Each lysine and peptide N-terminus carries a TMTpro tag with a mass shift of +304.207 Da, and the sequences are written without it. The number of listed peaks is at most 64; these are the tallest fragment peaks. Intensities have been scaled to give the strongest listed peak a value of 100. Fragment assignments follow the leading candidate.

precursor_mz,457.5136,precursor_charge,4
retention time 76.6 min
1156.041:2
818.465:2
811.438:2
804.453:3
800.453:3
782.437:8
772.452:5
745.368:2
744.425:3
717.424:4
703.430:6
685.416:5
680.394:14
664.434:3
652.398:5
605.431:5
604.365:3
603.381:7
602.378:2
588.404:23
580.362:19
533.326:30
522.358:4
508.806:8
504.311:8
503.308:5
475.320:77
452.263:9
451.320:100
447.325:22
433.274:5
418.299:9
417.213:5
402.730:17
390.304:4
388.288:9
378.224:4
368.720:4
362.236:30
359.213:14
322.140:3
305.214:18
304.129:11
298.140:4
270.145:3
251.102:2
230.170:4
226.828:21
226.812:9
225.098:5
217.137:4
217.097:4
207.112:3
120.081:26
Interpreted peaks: 451.320 -> y1 +K | 580.362 -> y2 +E | 717.424 -> y3 +H | 359.213 -> y3++ | 804.453 -> y4 +S | 402.730 -> y4++ | 452.263 -> y5++ +V | 508.806 -> y6++ +I | 418.299 -> b1 +L | 533.326 -> b2 +D | 680.394 -> b3 +F | 811.438 -> b4 +M | 390.304 -> a1 | 652.398 -> a3 | 225.098 -> int(SH) | 120.081 -> imm. F | 305.214 -> tag ion
Call: LDFMIVSHEK
Chance of being right: 0.99
Chemical formula: C71[13C]14H137N15[15N]4O22S
Error: -0.2 ppm
Share of listed intensity explained: 47%
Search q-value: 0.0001
Species: Bdellovibrio bacteriovorus
Observed mass: 1826.025 Da

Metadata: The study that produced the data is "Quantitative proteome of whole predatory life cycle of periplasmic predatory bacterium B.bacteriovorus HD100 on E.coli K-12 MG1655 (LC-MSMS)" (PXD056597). The material is from Bdellovibrio bacteriovorus HD100. The sample: strain: HD100 and K-12 MG1655; material: cell pellet; genotype: wild type; medium: Ca/HEPES buffer. For digestion, trypsin was used. Instrument of acquisition: Orbitrap Fusion Lumos.